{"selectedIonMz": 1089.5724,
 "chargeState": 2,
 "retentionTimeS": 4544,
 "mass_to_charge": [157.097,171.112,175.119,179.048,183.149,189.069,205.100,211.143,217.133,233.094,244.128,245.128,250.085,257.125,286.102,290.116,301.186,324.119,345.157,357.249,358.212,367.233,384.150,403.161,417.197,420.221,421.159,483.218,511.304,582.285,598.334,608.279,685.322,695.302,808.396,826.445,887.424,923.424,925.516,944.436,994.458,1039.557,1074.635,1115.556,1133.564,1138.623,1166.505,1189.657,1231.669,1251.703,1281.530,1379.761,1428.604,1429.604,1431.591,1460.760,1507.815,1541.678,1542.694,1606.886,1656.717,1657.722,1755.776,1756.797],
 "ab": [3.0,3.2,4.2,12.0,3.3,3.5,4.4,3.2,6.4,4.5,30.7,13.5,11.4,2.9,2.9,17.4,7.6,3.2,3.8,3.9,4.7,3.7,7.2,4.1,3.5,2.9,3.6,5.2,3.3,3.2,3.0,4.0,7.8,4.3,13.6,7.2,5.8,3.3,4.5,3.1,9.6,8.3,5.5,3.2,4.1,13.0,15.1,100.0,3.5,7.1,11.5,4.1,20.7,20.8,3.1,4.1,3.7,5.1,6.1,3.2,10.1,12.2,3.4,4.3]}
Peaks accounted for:
244.128: y2
511.304: b4
598.334: b5
826.445: b7
925.516: b8
1039.557: b9
1138.623: b10
1251.703: b11
1379.761: b12
1507.815: b13
1606.886: b14
Possible identities: {"IFIHSLDVNVIQQVVDNPQ": 0.90}
Modifications: none
Elemental formula: C98H156N26O30
Monoisotopic mass: 2177.1481 Da
Error: -8.2 ppm
Precursor neutral mass: 2177.130 Da
Peptide ends: one end was not made by the enzyme

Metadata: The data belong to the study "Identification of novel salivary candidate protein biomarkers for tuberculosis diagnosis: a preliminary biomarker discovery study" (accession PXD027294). The sample analysed here came from Homo sapiens. Saliva from people presenting with symptoms suggestive of tuberculosis was profiled by label-free shotgun proteomics to find candidate diagnostic protein biomarkers. Eleven confirmed TB cases were age-matched with eleven patients with other respiratory diseases, and pooled TB and non-TB samples were also run. Proteins were subjected to digestion with trypsin. The fragmentation method was HCD, and the measurements were made on Q Exactive.